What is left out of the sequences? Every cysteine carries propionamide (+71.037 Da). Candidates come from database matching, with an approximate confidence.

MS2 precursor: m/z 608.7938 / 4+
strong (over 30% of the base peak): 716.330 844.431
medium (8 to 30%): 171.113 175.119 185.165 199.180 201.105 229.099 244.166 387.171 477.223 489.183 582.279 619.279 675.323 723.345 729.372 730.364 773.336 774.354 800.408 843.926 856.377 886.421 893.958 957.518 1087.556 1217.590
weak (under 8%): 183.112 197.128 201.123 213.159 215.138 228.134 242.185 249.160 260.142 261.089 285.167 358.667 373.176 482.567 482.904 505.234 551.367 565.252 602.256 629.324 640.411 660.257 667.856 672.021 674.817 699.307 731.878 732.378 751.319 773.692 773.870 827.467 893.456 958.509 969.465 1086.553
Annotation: {"y1": 175.119, "y5": 505.234, "y6": 619.279, "y7": 716.330, "y7²⁺": 358.667, "y8": 844.431, "y9": 957.518, "y10": 1086.553, "y11": 1217.590, "y12²⁺": 674.817, "y13²⁺": 723.345, "y13³⁺": 482.567, "y14²⁺": 773.870, "y20³⁺": 773.692, "b6": 773.336, "b6²⁺": 387.171, "b7": 886.421, "y6-NH3": 602.256, "y7-NH3": 699.307, "b8-H2O": 969.465, "a2": 260.142, "int IT-H2O": 197.128, "int PM-CO": 201.105, "int IT": 215.138, "int PM": 229.099, "int LK": 242.185, "int ME": 261.089, "int PMME": 489.183, "int PMMELK": 730.364, "y12²⁺ M+1": 675.323, "y10 M+1": 1087.556}
Match: ICANHYITPMMELKPNAGSDR
Probability correct: 99%
Modifications: only the fixed ones | Formula: C103H166N30O32S3 | Calculated mass: 2431.1447 Da | Error: +0.6 ppm | Source protein: Ran-specific GTPase-activating protein (RANBP1, P43487) | Species: Homo sapiens

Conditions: The sample was obtained from Homo sapiens. Recorded for this sample: material: brain tissue, Brodmann area 39; extract: sarkosyl-insoluble fraction; clinical group: progressive supranuclear palsy. Protease for the digest: trypsin. The measurements used Q Exactive HF as the mass spectrometer and HCD for fragmentation.